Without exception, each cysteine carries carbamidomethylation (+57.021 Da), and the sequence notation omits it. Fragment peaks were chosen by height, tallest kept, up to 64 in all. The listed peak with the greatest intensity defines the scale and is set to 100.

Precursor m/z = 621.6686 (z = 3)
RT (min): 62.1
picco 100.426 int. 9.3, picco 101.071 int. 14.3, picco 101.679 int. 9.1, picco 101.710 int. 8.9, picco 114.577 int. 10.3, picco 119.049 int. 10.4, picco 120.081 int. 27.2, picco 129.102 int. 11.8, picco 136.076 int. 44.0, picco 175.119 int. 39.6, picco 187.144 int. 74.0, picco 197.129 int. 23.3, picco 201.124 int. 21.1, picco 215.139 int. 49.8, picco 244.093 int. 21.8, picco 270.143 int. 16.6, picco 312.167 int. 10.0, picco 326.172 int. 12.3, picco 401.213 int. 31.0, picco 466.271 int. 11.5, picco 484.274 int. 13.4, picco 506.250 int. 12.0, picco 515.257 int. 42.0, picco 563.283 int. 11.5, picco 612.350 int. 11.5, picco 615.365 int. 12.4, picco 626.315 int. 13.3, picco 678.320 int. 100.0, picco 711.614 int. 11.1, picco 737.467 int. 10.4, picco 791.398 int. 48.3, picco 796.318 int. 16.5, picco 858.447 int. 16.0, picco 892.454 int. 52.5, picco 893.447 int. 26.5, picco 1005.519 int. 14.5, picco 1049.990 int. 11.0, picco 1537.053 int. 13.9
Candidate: ITISSLQDLTLYNPER
P(correct): 0.99
Chemical formula: C82H135N21O28
Monoisotopic mass: 1861.9785 Da
Precursor mass error: +2.9 ppm
Explained intensity: 69%
Bond coverage: 9 of 15
From protein: Insulin-like growth factor 2 mRNA-binding protein 1 (Igf2bp1, O88477)
Residues: 310-325
Precursor neutral mass: 1861.984 Da
Stretches of unproven order: I1-T2, I3-L6, Q7-D8, P14-E15
Peak annotations:
| m/z | ion |
|---|---|
| 678.320 | y5 |
| 187.144 | a2 |
| 892.454 | y7 |
| 215.139 | b2 |
| 791.398 | y6 |
| 136.076 | immonium Y |
| 515.257 | y4 |
| 175.119 | y1 |
| 401.213 | y3 |
| 197.129 | b2-H2O |
| 244.093 | QD internal |
| 201.124 | IS internal |
| 858.447 | b8 |
| 1005.519 | y8 |
| 101.071 | immonium Q |
| 484.274 | b5-H2O |
| 615.365 | b6 |

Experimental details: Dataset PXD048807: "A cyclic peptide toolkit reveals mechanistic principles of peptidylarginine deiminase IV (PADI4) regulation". The material is from Mus musculus. The peptides come from proteins digested with trypsin. The instrument was Q Exactive, and the fragmentation method was HCD.